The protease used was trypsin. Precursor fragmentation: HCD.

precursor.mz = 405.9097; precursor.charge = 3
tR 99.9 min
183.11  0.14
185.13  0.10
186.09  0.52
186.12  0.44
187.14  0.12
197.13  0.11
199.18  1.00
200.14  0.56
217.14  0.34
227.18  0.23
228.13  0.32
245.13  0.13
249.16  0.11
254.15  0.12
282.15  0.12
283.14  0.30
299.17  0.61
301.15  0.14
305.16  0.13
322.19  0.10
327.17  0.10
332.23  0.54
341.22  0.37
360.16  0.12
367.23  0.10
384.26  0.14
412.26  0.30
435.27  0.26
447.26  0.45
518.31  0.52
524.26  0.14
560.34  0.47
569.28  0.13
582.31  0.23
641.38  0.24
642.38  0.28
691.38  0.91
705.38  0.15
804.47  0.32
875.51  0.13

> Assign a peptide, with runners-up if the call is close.
LINAIMLDGKK
Estimated confidence: 99%

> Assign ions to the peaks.
* 185.13 = internal-AI
* 186.09 = internal-NA
* 186.12 = internal-GK
* 199.18 = a(2)
* 200.14 = internal-IN-CO
* 217.14 = internal-IM-CO
* 227.18 = b(2)
* 228.13 = internal-IN
* 245.13 = internal-IM
* 299.17 = internal-INA
* 301.15 = internal-DGK
* 332.23 = y(3)
* 341.22 = b(3)
* 360.16 = internal-MLD
* 384.26 = a(4)
* 412.26 = b(4)
* 447.26 = y(4)
* 560.34 = y(5)
* 691.38 = y(6)
* 804.47 = y(7)
* 875.51 = y(8)

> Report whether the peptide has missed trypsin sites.
1, namely after K10.

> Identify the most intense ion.
m/z 199.18 is labelled a(2), which refers to the first 2 residues (LI), charge 1+, minus CO.

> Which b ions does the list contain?
b2, b3 and b4.